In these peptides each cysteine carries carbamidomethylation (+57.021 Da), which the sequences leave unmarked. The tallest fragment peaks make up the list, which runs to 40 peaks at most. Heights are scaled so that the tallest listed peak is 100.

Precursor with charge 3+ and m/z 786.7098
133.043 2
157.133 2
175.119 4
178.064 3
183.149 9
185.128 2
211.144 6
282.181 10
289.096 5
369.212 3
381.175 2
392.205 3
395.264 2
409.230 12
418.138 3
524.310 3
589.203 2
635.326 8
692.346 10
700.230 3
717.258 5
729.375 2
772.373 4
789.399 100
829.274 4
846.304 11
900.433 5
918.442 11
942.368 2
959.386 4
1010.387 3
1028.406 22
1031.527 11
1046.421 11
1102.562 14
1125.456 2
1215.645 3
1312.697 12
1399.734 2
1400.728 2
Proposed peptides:
- CQENGQELSPIALEPGPEPHR (confidence 0.99)
Calculated monoisotopic mass: 2357.1070 Da; Intensity explained: 97%; Order not fixed by the main ion series: C1-Q2, N4-G5, P17-E18, P19-H20
What each peak is: 133.043 [a(1)], 157.133 [int(IA-CO)], 175.119 [y(1)], 183.149 [int(PI-CO)], 185.128 [int(IA)], 211.144 [int(PI)], 282.181 [int(PIA)], 289.096 [b(2)], 369.212 [int(SPIA)], 381.175 [int(EPGP)], 392.205 [y(3)-NH3], 395.264 [int(PIAL)], 409.230 [y(3)], 418.138 [b(3)], 524.310 [int(PIALE)], 589.203 [b(5)], 635.326 [y(5)], 692.346 [y(6)], 700.230 [b(6)-NH3], 717.258 [b(6)], 772.373 [y(7)-NH3], 789.399 [y(7)], 829.274 [b(7)-NH3], 846.304 [b(7)], 900.433 [y(8)-H2O], 918.442 [y(8)], 942.368 [b(8)-NH3], 959.386 [b(8)], 1028.406 [b(9)-H2O], 1031.527 [y(9)], 1046.421 [b(9)], 1102.562 [y(10)], 1125.456 [b(10)-H2O], 1215.645 [y(11)], 1312.697 [y(12)], 1399.734 [y(13)], 1400.728 [y(13) 13C]

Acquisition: The protein sample was treated with trypsin for digestion. Spectrometer: Orbitrap Fusion Lumos.